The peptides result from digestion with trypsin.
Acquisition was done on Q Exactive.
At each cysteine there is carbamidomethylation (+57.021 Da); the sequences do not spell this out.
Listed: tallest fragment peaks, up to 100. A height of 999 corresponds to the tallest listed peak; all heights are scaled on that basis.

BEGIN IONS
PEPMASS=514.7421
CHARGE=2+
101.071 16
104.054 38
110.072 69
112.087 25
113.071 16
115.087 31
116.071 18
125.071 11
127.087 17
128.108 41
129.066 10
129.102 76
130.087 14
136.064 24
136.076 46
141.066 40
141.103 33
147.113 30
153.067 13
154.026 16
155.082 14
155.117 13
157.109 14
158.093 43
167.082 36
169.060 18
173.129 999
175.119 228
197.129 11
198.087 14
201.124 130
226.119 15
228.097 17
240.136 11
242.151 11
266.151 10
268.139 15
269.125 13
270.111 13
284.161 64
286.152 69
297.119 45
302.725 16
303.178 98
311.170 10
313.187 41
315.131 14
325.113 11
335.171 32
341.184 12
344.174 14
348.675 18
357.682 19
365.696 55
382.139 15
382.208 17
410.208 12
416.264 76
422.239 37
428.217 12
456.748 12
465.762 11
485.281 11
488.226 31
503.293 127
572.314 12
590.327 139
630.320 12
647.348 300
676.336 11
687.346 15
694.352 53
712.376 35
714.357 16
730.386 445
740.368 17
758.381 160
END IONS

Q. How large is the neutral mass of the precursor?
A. 1027.470 Da, which is the difference m/z − 1.00728 multiplied by 2.

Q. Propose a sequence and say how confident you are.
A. SLT[+79.9663]GSSLQR
Assignment confidence: 0.99

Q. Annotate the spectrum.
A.
175.119	y(1)
303.178	y(2)
416.264	y(3)
503.293	y(4)
590.327	y(5)
647.348	y(6)
201.124	b(2)
382.139	b(3)
157.109	y(1)-H2O
158.093	y(1)-NH3
286.152	y(2)-NH3
485.281	y(4)-H2O
572.314	y(5)-H2O
630.320	y(6)-NH3
730.386	y(7)-H3PO4
365.696	y(7)-H3PO4++
422.239	y(8)-H3PO4++
284.161	b(3)-H3PO4
341.184	b(4)-H3PO4
428.217	b(5)-H3PO4
173.129	a(2)
242.151	int(LQ)
101.071	immonium Q
112.087	immonium R-NH3

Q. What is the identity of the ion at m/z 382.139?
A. The ion b(3) gives the peak at m/z 382.139; it corresponds to the first 3 residues (SLT), charge 1+.

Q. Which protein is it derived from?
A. Phospholipid-binding protein (NCU02026, Q1K923), residues 558 to 566.

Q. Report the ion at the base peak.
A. The peak at m/z 173.129 comes from a(2), that is, the first 2 residues (SL), charge 1+, minus CO.

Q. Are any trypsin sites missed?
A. The peptide contains none.